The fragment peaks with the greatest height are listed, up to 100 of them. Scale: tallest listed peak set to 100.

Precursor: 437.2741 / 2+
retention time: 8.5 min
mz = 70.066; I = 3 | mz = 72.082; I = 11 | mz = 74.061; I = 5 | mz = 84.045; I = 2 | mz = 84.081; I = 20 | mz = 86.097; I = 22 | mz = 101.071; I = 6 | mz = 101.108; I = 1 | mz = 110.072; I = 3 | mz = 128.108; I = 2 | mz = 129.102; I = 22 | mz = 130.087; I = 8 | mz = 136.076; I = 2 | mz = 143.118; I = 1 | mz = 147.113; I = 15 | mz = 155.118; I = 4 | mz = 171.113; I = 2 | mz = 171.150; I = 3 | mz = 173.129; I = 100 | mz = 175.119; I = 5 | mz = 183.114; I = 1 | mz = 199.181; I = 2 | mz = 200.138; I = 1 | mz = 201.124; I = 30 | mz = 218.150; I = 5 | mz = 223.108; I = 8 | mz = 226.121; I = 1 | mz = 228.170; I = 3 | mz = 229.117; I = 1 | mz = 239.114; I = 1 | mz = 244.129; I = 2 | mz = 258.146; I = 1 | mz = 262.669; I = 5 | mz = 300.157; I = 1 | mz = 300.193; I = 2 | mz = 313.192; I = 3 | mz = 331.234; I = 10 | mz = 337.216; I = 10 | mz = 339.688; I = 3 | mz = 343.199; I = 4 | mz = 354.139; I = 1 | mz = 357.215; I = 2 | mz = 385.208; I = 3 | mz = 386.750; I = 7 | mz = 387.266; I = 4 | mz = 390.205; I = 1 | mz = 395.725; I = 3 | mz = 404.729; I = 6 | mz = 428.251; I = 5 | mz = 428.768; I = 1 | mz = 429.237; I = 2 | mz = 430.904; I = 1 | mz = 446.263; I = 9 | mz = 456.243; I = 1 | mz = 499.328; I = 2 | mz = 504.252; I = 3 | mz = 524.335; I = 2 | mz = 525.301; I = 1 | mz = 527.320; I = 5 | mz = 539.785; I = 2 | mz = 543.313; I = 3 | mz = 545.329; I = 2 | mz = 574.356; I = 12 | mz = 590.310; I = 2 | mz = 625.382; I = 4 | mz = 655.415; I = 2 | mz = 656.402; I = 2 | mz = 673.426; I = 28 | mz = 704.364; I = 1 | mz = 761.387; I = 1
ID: TVVKDLAK
Confidence in the match: 99%
Other possibilities: nothing close
Chemical formula: C39H72N10O12
Calculated monoisotopic mass: 872.5331 Da
Error: +0.6 ppm
Share of listed intensity explained: 77%
Bonds covered: 7 of 7
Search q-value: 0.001
Marked peaks:
ion	m/z
imm. V	72.08
a1	74.06
imm. K-NH3	84.08
imm. L/I	86.10
imm. K	101.11
y1-H2O	129.10
y1-NH3	130.09
y1	147.11
a2	173.13
b2-H2O	183.11
y2-H2O	200.14
b2	201.12
y2	218.15
internal VK	228.17
internal DL	229.12
internal KD	244.13
internal DLA	300.16
b3	300.19
y3	331.23
y6++	337.22
internal VKD	343.20
internal KDL	357.22
y7++	386.75
y4-H2O	428.25
y4-NH3	429.24
y4	446.26
b5-H2O	525.30
b5	543.31
y5	574.36
y6-H2O	655.42
b6	656.40
y6	673.43

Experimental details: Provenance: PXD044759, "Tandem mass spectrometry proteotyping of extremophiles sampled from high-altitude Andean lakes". Sample conditions: organism: unclassified Chromatiaceae bacterium; strain: isolate SS13; material: cells. The digesting enzyme was trypsin. Instrument | Q Exactive HF.